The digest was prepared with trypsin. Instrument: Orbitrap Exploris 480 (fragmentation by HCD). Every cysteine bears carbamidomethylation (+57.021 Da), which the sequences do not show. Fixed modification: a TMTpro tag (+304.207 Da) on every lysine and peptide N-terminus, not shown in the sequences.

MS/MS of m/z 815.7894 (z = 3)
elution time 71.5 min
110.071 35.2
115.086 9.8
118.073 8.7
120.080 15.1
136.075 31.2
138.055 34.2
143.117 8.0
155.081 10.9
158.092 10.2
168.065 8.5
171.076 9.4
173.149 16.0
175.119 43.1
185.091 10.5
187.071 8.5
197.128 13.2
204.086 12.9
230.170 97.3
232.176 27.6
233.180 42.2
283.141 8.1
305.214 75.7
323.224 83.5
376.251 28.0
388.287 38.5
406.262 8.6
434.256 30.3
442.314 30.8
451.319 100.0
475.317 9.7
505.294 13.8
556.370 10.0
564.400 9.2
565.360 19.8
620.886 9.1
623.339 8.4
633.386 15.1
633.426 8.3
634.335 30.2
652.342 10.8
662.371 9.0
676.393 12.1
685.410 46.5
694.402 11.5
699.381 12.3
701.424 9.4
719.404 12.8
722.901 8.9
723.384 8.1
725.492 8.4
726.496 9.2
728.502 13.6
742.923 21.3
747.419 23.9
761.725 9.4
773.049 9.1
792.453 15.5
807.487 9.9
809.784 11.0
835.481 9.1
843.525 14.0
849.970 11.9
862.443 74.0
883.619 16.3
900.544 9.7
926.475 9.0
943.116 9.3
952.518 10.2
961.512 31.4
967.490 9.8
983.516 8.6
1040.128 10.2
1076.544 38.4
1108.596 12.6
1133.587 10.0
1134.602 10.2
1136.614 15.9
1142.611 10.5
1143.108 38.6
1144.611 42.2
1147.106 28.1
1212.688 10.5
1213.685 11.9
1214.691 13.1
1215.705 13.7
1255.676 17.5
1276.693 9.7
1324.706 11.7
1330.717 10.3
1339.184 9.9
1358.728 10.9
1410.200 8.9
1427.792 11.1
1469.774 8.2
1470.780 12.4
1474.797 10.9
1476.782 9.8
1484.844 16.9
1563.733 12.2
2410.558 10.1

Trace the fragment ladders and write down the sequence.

Precursor m/z 815.7894 at 3+ works out to 2444.346 Da neutral mass.

From the C-terminus, the y series, with water plus one proton (19.018) as its origin:
y1 451.319: +432.301 = K(+304.21)
y2 883.619: +432.300 = K(+304.21)
y(n) 1484.844: +601.225 = a stretch of undetermined residues
From the end of the y ladder to the whole peptide (MH+): 960.51 = a stretch of undetermined residues

Beginning at a proton (1.007), read the b ions from the N-terminus:
b1 434.256: +433.249 = E with the terminal +304.21
b2 505.294: +71.038 = A
b3 634.335: +129.041 = E
b4 747.419: +113.084 = L/I
b5 862.443: +115.024 = D
b6 961.512: +99.069 = V
b7 1076.544: +115.032 = possibly D

The complement of y 883.619 lies 486.20 from b 1076.544: a stretch of undetermined residues

Combined: EAELDV[gap 115.032][gap 486.20]KK. These steps give only the mass of each gap. L is written for L/I.

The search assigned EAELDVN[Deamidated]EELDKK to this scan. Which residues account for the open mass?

115.032: N[Deamidated], 115.027 by calculation
486.20: EELD, 486.196 by calculation
Total: 2444.347 Da calculated, 2444.346 Da from the precursor.

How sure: confident, 99%
Fragment assignments:
451.319: y1
883.619: y2
442.314: y2^2
556.370: y4^2
620.886: y5^2
685.410: y6^2
1484.844: y7
742.923: y7^2
792.453: y8^2
849.970: y9^2
434.256: b1
505.294: b2
634.335: b3
747.419: b4
862.443: b5
961.512: b6
1076.544: b7
406.262: a1
809.784: parent-18^3
305.214: tag ion